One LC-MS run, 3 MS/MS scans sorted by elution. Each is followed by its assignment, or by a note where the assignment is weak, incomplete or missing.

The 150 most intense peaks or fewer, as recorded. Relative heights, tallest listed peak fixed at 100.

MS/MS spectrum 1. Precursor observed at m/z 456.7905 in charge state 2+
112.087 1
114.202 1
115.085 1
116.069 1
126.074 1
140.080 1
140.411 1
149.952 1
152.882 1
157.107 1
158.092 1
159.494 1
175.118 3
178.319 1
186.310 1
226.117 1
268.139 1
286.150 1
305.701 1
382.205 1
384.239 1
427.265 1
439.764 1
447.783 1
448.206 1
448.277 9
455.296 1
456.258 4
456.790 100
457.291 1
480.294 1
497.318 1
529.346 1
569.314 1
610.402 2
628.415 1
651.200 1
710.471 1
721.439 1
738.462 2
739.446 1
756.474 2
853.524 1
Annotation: 175.118 = y1 +R; 529.346 = y4 +LLQ; 628.415 = y5 +V; 756.474 = y6 +Q; 384.239 = b3 +RQV; 497.318 = b4 +L; 610.402 = b5 +L; 305.701 = b5++; 738.462 = b6 +Q; 157.107 = y1-H2O; 158.092 = y1-NH3; 286.150 = y2-NH3; 739.446 = y6-NH3; 268.139 = b2-NH3; 480.294 = b4-NH3; 721.439 = b6-NH3; 710.471 = a6; 447.783 = precursor-H2O++; 448.277 = precursor-NH3++; 456.790 = precursor++; 112.087 = immonium R-NH3; 457.291 = precursor++ isotope
Assignment: RQVLLQR (fairly confident)
Share of listed intensity explained: 91%
Cleavages seen: 6 of 6

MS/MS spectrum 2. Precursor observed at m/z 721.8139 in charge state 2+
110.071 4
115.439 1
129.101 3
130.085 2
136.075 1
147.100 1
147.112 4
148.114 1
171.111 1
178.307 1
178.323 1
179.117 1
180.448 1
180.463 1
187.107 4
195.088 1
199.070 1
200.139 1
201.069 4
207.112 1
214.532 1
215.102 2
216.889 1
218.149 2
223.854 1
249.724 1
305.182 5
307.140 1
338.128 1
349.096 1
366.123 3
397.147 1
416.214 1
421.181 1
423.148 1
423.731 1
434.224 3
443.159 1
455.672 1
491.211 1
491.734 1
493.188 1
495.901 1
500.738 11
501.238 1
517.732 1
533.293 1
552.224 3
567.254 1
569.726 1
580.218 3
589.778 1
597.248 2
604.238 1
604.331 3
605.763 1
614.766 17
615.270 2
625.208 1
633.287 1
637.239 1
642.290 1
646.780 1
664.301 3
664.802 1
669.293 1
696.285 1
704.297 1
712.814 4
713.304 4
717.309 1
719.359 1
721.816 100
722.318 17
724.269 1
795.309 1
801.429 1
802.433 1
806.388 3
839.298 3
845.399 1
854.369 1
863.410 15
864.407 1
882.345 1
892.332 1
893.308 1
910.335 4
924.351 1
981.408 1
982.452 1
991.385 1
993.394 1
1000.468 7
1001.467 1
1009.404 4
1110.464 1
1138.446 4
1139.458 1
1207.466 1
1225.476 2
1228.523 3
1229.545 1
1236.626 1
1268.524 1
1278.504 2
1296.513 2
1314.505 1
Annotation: -
Assignment: no confident match

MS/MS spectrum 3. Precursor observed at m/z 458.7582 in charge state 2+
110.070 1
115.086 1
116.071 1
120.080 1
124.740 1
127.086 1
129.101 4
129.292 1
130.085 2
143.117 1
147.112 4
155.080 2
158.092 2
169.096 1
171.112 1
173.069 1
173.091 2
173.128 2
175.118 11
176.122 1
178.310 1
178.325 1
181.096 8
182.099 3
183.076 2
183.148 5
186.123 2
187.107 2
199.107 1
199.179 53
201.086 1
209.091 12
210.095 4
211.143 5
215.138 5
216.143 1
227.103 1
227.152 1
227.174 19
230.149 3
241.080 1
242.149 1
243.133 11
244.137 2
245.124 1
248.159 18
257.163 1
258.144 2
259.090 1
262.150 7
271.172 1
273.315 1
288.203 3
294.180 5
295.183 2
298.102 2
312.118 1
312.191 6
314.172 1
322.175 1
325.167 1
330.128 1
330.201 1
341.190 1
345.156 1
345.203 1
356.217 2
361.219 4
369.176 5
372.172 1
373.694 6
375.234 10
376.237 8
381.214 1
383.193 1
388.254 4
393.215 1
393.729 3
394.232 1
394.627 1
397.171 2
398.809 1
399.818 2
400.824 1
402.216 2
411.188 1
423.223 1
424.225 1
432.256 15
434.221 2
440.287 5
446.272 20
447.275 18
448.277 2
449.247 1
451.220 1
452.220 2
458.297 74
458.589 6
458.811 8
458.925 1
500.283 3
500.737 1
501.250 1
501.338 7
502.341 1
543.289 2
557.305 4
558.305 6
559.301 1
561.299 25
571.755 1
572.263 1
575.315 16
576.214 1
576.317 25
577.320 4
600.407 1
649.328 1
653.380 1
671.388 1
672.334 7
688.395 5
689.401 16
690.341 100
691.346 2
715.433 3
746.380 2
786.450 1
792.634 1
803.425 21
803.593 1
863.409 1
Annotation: 175.118 = y1 +R; 262.150 = y2 +S; 361.219 = y3 +V; 432.256 = y4 +A; 561.299 = y5 +E; 690.341 = y6 +E; 803.425 = y7 +L; 402.216 = y7++; 227.174 = b2 +LL; 356.217 = b3 +E; 158.092 = y1-NH3; 245.124 = y2-NH3; 543.289 = y5-H2O; 672.334 = y6-H2O; 393.215 = y7-H2O++; 199.179 = a2; 143.117 = internal AV-CO; 169.096 = internal VS-H2O; 171.112 = internal AV; 173.091 = internal EA-CO; 183.076 = internal EA-H2O; 187.107 = internal VS; 201.086 = internal EA; 215.138 = internal LE-CO; 241.080 = internal EE-H2O; 243.133 = internal LE; 258.144 = internal AVS; 259.090 = internal EE; 312.118 = internal EEA-H2O; 330.128 = internal EEA; 176.122 = y1 isotope; 216.143 = internal LE-CO isotope; 244.137 = internal LE isotope; 691.346 = y6 isotope
Assignment: LLEEAVSR (confident)
Share of listed intensity explained: 43%
Cleavages seen: 7 of 7
Probable second peptide in the scan: EPIEASIR, 2+, precursor 457.75. Ions: 227.103 = b2; 288.203 = y2; 375.234 = y3; 446.272 = y4; 575.315 = y5; 688.395 = y6

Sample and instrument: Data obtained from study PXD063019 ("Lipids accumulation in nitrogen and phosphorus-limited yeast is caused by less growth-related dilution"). Species in the dataset: Yarrowia lipolytica and Rhodotorula toruloides. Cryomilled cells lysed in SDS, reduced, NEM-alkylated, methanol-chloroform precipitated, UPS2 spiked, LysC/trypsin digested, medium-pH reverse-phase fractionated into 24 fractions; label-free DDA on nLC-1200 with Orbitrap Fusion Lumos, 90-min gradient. The protease used was trypsin. Method used for fragmentation: HCD.